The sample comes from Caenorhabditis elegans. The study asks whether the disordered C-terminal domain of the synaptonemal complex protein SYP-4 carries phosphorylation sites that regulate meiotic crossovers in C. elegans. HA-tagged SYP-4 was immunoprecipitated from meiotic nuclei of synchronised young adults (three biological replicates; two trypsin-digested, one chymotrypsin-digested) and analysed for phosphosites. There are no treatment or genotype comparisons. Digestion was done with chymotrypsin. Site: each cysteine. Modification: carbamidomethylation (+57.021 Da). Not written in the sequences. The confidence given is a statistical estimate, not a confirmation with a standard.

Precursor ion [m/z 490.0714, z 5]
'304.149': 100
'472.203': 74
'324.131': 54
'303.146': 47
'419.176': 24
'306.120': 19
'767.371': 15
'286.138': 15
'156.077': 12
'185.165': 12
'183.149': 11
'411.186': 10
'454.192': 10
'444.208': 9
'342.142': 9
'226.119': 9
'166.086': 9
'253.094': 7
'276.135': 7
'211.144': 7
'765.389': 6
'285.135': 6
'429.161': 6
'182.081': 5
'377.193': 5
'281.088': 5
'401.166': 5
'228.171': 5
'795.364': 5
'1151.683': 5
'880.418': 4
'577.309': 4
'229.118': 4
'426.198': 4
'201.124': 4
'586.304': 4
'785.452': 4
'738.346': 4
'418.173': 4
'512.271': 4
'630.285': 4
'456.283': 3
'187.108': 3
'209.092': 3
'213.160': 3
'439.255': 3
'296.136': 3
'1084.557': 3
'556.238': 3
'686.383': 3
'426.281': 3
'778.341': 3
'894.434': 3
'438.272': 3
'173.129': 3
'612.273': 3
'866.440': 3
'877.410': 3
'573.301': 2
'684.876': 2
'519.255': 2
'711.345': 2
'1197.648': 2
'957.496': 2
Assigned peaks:
mz,ion
166.086,y1 +F
738.346,y6
795.364,y7 +G
894.434,y8 +V
228.171,b2 +KV
456.283,b4 +ID
785.452,b7 +KSN
276.135,y2-H2O
519.255,y4-NH3
778.341,y7-NH3
877.410,y8-NH3
211.144,b2-NH3
438.272,b4-H2O
439.255,b4-NH3
Sequences that fit:
1. KVIDKSNKPSVEVKVGSDNKQF (0.90)
PTMs: none; Monoisotopic mass: 2445.3227 Da; Precursor mass error: -0.9 ppm; Explained intensity: 9%; Backbone bonds with an ion: 7 of 21; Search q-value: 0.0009; Order not fixed by the main ion series: K1-V2, I3-D4, K5-N7, K8-K14, S17-Q21